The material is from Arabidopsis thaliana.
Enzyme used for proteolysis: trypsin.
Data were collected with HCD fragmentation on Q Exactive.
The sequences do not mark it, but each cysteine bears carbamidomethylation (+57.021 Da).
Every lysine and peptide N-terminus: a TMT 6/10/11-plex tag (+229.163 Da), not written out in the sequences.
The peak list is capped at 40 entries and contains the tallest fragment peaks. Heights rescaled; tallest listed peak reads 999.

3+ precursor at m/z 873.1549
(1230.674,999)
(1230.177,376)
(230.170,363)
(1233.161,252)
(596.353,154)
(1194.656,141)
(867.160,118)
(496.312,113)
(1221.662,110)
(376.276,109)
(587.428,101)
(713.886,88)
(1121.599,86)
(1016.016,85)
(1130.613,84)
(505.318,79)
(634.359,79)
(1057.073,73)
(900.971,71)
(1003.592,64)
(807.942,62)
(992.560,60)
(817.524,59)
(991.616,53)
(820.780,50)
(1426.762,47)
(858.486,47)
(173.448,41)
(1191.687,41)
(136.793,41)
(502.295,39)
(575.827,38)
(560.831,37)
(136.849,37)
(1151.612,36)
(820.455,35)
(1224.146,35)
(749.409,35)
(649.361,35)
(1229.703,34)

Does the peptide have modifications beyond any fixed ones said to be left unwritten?
None.

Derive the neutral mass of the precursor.
In daltons, 2616.443, from (m/z − 1.00728) × 3.

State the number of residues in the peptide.
14 residues in total.

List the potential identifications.
KTEGEFFEAEKEEK - 99%

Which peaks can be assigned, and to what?
230.170: intact tag | 596.353: y6^2 | 867.160: precursor-18^3 | 496.312: y4^2 | 376.276: y1 | 587.428: b1 | 713.886: b8^2 | 1121.599: b13^2 | 1016.016: y13^2 | 505.318: y2 | 634.359: y3 | 1057.073: b12^2 | 900.971: y11^2 | 1003.592: b5 | 807.942: y9^2 | 992.560: b11^2 | 817.524: b3 | 991.616: y4 | 1426.762: b8 | 1191.687: y6 | 502.295: b5^2 | 575.827: b6^2 | 560.831: y5^2 | 749.409: b9^2 | 649.361: b7^2

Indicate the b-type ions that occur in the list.
b1, b3, b5, b6, b7, b8, b9, b11, b12 and b13.